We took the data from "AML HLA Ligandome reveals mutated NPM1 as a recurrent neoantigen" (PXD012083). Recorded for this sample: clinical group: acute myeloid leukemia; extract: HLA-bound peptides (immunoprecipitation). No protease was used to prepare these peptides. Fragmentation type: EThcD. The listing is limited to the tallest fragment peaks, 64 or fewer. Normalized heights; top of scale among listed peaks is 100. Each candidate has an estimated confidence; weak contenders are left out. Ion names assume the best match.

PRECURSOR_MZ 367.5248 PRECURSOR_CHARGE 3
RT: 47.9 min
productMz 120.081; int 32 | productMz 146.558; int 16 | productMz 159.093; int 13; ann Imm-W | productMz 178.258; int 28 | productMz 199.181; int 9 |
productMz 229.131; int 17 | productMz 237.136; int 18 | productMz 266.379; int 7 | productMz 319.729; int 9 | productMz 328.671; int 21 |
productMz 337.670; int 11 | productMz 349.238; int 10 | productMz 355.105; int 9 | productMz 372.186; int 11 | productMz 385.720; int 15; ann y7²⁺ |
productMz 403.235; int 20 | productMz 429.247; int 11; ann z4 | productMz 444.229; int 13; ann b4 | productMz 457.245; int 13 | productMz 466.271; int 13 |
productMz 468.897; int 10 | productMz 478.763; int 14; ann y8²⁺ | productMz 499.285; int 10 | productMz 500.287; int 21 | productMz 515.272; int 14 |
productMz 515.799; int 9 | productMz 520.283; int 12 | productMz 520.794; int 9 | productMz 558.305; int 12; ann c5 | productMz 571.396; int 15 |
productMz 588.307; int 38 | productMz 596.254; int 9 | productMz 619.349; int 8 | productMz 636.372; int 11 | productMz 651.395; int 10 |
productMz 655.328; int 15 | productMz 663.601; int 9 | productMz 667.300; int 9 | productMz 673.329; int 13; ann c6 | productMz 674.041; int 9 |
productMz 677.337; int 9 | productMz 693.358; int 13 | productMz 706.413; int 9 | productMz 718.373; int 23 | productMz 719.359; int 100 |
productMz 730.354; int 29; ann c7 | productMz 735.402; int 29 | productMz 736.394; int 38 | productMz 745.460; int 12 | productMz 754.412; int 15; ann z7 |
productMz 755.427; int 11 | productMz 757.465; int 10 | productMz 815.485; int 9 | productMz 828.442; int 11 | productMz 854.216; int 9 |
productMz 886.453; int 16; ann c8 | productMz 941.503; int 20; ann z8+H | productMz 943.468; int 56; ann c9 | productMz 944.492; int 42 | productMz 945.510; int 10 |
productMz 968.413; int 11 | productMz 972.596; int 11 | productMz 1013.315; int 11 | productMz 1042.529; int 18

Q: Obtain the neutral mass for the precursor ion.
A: Subtract 1.00728 from the m/z and multiply the result by 3: 1099.553 Da.

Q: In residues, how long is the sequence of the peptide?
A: 10 residues in total.

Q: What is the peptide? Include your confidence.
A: SGWIPDGRGR (99%)

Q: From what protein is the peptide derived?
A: Sodium channel modifier 1 (SCNM1, Q9BWG6), residues 199 to 208.

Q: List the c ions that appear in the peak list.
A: c5, c6, c7, c8 and c9.

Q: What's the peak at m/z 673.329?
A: Peak at m/z 673.329, assigned c6: the first 6 residues (SGWIPD), charge 1+.

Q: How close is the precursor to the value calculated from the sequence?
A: Calculated m/z: 367.5247; error: +0.3 ppm.